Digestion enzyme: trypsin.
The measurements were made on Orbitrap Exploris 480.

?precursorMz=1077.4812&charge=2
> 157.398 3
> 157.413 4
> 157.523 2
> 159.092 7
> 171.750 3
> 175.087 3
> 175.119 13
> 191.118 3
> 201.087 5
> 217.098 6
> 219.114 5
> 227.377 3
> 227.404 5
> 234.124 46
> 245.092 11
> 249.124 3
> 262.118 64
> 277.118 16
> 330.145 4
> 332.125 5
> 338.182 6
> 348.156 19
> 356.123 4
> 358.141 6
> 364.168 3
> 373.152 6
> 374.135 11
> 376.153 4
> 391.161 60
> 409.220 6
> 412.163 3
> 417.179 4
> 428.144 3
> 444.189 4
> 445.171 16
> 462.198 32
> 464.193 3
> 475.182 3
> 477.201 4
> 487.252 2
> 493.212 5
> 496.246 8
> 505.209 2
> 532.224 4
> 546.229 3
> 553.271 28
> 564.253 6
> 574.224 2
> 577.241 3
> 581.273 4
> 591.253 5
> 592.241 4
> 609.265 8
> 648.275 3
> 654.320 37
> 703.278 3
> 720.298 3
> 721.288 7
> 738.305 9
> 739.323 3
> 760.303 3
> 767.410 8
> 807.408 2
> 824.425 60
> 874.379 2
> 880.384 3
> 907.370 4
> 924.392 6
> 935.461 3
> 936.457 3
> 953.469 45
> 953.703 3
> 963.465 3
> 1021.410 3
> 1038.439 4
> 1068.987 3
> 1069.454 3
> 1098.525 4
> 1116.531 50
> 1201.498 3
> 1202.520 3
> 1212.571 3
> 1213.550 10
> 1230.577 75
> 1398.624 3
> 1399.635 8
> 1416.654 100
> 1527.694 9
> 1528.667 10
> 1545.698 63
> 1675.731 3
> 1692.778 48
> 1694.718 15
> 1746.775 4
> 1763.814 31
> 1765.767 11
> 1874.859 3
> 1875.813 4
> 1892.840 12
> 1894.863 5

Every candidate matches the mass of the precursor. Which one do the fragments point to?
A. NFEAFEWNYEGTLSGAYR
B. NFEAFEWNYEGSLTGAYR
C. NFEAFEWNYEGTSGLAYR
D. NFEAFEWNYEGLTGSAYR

NFEAFEWNYEGLTGSAYR, candidate D.

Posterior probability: 99%
Interpreted peaks:
y1 175.119
y2 338.182
y3 409.220
y4 496.246
y5 553.271
y6 654.320
y7 767.410
y8 824.425
y9 953.469
y10 1116.531
y11 1230.577
y12 1416.654
y13 1545.698
y14 1692.778
y15 1763.814
y16 1892.840
b2 262.118
b3 391.161
b4 462.198
b5 609.265
b6 738.305
b7 924.392
b8 1038.439
b9 1201.498
y8-NH3 807.408
y9-H2O 935.461
y10-H2O 1098.525
y11-H2O 1212.571
y11-NH3 1213.550
y12-NH3 1399.635
y13-H2O 1527.694
y13-NH3 1528.667
y14-NH3 1675.731
y15-NH3 1746.775
y16-NH3 1875.813
b2-NH3 245.092
b3-H2O 373.152
b3-NH3 374.135
b4-H2O 444.189
b4-NH3 445.171
b5-H2O 591.253
b5-NH3 592.241
b6-H2O 720.298
b6-NH3 721.288
b7-NH3 907.370
b8-NH3 1021.410
a2 234.124
a5 581.273
int AF-CO 191.118
int EA 201.087
int AF 219.114
int FE-CO 249.124
int FE 277.118
int FEA-H2O 330.145
int FEA 348.156
int WNY 464.193
int EAFE 477.201
int FEWN 577.241
imm. W 159.092
y9-H2O isotope 936.457